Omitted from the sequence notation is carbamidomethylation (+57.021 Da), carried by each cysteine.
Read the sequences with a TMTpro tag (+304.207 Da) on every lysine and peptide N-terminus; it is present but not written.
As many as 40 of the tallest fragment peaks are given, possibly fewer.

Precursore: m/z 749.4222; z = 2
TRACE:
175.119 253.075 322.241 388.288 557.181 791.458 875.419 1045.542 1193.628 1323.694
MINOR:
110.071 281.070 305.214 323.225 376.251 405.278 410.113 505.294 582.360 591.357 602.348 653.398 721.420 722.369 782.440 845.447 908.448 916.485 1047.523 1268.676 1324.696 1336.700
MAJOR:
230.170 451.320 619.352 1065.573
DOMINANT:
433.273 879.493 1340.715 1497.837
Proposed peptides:
* QWPEAMK (0.99)
Modifications: only the fixed ones | Error: -0.5 ppm | Explained intensity: 60% | Protein match: Angiotensin-converting enzyme (Ace, P47820) | Neutral mass: 1496.830 Da | Stretches of unproven order: none
Annotation: y5 = 879.493; prec = 1497.837; b1 = 433.273; b2 = 619.352; y6 = 1065.573; y1 = 451.320; a2 = 591.357; y3 = 653.398; tag ion = 305.214; b4 = 845.447; b5 = 916.485; y2 = 582.360; a1 = 405.278; b6 = 1047.523; y4 = 782.440

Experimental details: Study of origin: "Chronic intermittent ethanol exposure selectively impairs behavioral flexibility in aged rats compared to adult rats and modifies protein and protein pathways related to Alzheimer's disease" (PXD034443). Biological source: Rattus norvegicus. The sample: material: hippocampus; time: young adult (8 weeks old at start); tmt mix: ethanol gavage and water gavage rats; fraction: 7. The digestion used trypsin. The instrument in this experiment was Q Exactive HF.